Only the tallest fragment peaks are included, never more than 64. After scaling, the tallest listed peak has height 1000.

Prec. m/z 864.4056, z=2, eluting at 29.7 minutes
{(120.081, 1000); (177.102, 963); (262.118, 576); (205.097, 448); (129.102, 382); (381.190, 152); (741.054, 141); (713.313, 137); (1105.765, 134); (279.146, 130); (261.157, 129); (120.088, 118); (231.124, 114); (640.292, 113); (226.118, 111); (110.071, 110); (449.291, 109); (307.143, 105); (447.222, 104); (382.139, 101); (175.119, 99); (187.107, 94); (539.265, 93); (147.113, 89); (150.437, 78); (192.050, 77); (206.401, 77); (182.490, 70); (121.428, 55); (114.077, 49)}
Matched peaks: 110.071 -> imm H, 120.081 -> imm F, 129.102 -> y1-H2O, 147.113 -> y1, 177.102 -> a2, 187.107 -> internal VS, 205.097 -> b2, 261.157 -> y2, 262.118 -> b3, 447.222 -> y4, 713.313 -> y6
Peptide candidates:
  GFGFVSYEKHEDANK [highly likely, 90%]
Formula: C78H110N20O25; Calculated mass: 1726.7951 Da; Error: +0.9 ppm; Share of listed intensity explained: 68%; Backbone bonds with an ion: 6 of 14; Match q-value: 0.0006; Protein match: Polyadenylate-binding protein 4 (PABPC4, Q13310); Location: 232-246; Organism: Homo sapiens; Observed mass: 1726.797 Da; Order not shown by the fragments: G1-F2, F4-K9, H10-E11, D12-A13

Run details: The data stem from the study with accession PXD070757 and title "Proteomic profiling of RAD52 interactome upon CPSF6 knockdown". The sample originates from Homo sapiens. The study maps proteins that co-purify with FLAG-tagged RAD52 in HEK293T cells and asks how the interactome changes when CPSF6 is depleted by shRNA. RAD52-FLAG pulldowns from CPSF6-knockdown and control-shRNA cells are compared, with an empty-vector FLAG pulldown as background control. Experimental condition: strain: HEK293T; material: cells; genotype: control shRNA; extract: anti-FLAG immunoprecipitation. enzyme=trypsin. Spectra were recorded on Q Exactive using HCD fragmentation.